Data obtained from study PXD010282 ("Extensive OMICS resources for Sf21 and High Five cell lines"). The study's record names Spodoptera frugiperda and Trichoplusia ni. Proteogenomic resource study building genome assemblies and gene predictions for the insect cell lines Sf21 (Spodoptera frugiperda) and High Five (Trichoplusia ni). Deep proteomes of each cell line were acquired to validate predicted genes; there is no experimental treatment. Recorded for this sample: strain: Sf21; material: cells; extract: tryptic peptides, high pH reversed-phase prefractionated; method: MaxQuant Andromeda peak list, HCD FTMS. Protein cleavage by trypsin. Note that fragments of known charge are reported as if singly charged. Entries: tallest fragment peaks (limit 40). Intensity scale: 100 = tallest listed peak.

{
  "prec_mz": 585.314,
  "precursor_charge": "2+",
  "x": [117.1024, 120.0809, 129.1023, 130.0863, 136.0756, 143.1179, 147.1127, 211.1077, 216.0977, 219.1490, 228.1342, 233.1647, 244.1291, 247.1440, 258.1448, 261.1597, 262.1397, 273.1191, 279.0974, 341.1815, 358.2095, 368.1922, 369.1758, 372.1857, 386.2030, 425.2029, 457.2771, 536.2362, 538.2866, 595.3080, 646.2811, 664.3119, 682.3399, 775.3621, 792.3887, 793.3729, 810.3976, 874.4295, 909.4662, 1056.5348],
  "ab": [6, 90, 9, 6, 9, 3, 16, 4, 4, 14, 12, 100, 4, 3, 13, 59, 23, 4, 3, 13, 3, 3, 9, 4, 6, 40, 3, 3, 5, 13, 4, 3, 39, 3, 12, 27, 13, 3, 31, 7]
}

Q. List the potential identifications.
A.
1. LFVQSGIYDK (confidence 99%)

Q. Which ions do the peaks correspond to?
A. [(147.1127, "y1 +K"), (262.1397, "y2 +D"), (425.2029, "y3 +Y"), (538.2866, "y4 +I"), (595.3080, "y5 +G"), (682.3399, "y6 +S"), (810.3976, "y7 +Q"), (909.4662, "y8 +V"), (1056.5348, "y9 +F"), (261.1597, "b2 +LF"), (129.1023, "y1-H2O"), (130.0863, "y1-NH3"), (244.1291, "y2-H2O"), (792.3887, "y7-H2O"), (793.3729, "y7-NH3"), (233.1647, "a2"), (216.0977, "QS internal"), (219.1490, "FV-CO internal"), (228.1342, "VQ internal"), (247.1440, "FV internal"), (258.1448, "SGI internal"), (273.1191, "QSG internal"), (279.0974, "YD internal"), (372.1857, "VQSG internal"), (386.2030, "QSGI internal"), (120.0809, "immonium F"), (136.0756, "immonium Y")]

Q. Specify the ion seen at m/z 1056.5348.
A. m/z 1056.5348 is due to y9, that is, the last 9 residues (FVQSGIYDK), charge 1+.

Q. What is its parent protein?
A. SFRICE_015281 (SFRICE_015281, A0A2H1VZJ0, Spodoptera frugiperda), residues 295 to 304 (shared; other genes: 6).